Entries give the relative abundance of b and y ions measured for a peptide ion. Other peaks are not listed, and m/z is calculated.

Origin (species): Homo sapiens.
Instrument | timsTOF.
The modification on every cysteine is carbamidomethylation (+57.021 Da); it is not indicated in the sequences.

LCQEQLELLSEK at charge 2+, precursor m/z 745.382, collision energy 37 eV
274.122 905 b2
276.155 679 y2
363.187 999 y3
402.181 968 b3
476.271 406 y4
531.223 695 b4
589.356 593 y5
659.282 343 b5
718.398 851 y6
772.366 648 b6
831.482 609 y7
901.408 617 b7
959.541 570 y8
1014.492 671 b8
1088.583 539 y9
1216.642 812 y10

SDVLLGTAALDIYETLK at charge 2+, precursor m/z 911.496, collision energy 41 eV
260.197 306 y2
302.135 723 b3
361.245 164 y3
415.219 999 b4
490.287 388 y4
528.303 448 b5
585.324 599 b6
653.350 478 y5
686.372 258 b7
757.409 323 b8
766.435 134 y6
828.446 431 b9
881.461 314 y7
941.530 241 b10
994.546 392 y8
1056.557 306 b11
1065.583 168 y9
1136.620 357 y10
1169.641 267 b12
1237.667 164 y11
1294.689 323 y12
1407.773 280 y13
1520.857 323 y14

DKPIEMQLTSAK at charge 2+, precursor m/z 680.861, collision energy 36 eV
406.230 626 y4
519.314 338 y5
583.309 767 b5
647.372 556 y6
714.349 682 b6
778.413 647 y7
907.455 668 y8
955.492 436 b8
1020.539 528 y9
1056.539 310 b9
1117.592 999 y10

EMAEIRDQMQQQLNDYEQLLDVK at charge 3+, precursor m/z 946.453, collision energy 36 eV
246.181 640 y2
261.090 556 b2
361.208 651 y3
474.292 309 y4
552.744 719 b9++
587.376 387 y5
616.774 404 b10++
680.803 831 b11++
715.435 236 y6
730.355 208 b6
739.380 477 y12++
744.832 494 b12++
801.374 999 b13++
803.410 600 y13++
844.477 741 y7
858.396 606 b14++
867.439 359 y14++
915.909 668 b15++
973.441 432 b8
1007.541 432 y8
1054.502 432 y17++
1061.962 281 b17++
1104.481 258 b9
1122.568 286 y9
1132.552 421 y18++
1182.533 455 b19++
1189.094 528 y19++
1232.540 168 b10
1236.611 836 y10
1239.075 443 b20++
1253.616 443 y20++
1289.134 258 y21++
1296.589 567 b21++
1349.695 432 y11
1360.598 180 b11
1488.657 348 b12

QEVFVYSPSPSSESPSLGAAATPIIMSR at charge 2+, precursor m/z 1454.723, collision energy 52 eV
716.412 999 y6
766.377 415 b6
817.460 707 y7
853.409 547 b7
1037.494 349 b9
1384.762 867 y14

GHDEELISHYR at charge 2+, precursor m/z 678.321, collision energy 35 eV
675.357 558 y5
681.284 999 b6
788.441 484 y6
917.484 347 y7
1046.526 831 y8
1161.553 400 y9

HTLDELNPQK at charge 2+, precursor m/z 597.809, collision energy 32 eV
352.198 287 b3
372.224 724 y3
467.225 221 b4
486.267 502 y4
596.267 490 b5
599.351 461 y5
709.352 999 b6
728.394 455 y6
823.394 353 b7
843.421 251 y7
956.505 335 y8
1057.552 341 y9